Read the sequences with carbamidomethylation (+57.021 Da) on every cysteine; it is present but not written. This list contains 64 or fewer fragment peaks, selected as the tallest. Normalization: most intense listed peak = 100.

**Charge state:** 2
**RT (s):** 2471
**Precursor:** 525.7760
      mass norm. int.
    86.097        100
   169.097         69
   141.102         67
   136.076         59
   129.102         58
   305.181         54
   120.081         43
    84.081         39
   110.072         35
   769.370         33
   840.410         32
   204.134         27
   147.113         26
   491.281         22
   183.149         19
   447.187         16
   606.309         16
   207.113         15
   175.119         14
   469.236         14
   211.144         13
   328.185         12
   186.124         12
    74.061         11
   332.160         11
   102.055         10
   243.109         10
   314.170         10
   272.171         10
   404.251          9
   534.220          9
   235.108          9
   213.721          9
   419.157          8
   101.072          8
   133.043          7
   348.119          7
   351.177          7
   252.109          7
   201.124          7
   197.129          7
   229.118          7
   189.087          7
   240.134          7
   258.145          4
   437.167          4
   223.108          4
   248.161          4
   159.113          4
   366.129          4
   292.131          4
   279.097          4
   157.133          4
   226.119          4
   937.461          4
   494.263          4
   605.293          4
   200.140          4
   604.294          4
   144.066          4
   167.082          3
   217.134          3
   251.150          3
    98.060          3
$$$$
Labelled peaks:
Imm-T 74.06
Imm-K-NH3 84.08
Imm-L/I 86.10
y(1)-H2O+ 129.10
Imm-Y 136.08
PA-CO internal 141.10
y(1)+ 147.11
PA internal 169.10
a(2)+ 183.15
y(2)-H2O+ 186.12
VT internal 201.12
y(2)+ 204.13
AY-CO internal 207.11
b(2)+ 211.14
AY internal 235.11
VTG-H2O internal 240.13
VTG internal 258.15
YD internal 279.10
y(3)+ 305.18
PAY internal 332.16
YDS-H2O internal 348.12
YDS internal 366.13
y(4)+ 404.25
AYDS internal 437.17
PAYD internal 447.19
y(9)++ 469.24
y(5)+ 491.28
PAYDS internal 534.22
y(6)+ 606.31
y(7)+ 769.37
y(8)+ 840.41
y(9)+ 937.46
Proposed peptides:
#1 IPAYDSVTGK | high, 99%
Mods: none
Chemical formula: C47H75N11O16
Monoisotopic mass: 1049.5393 Da
Precursor error: -1.8 ppm
Explained intensity: 74%
Cleavages seen: 9 of 9
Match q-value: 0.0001
From protein: UDP-N-acetylglucosamine pyrophosphorylase (QRI1, P43123)
Protein positions: 357-366
Taxon: Saccharomyces cerevisiae

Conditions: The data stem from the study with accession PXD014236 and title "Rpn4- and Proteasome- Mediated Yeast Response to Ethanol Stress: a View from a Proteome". Taxonomy: Saccharomyces cerevisiae. Experimental condition: medium: YPD. Digested with trypsin. Instrument for these spectra: Q Exactive HF.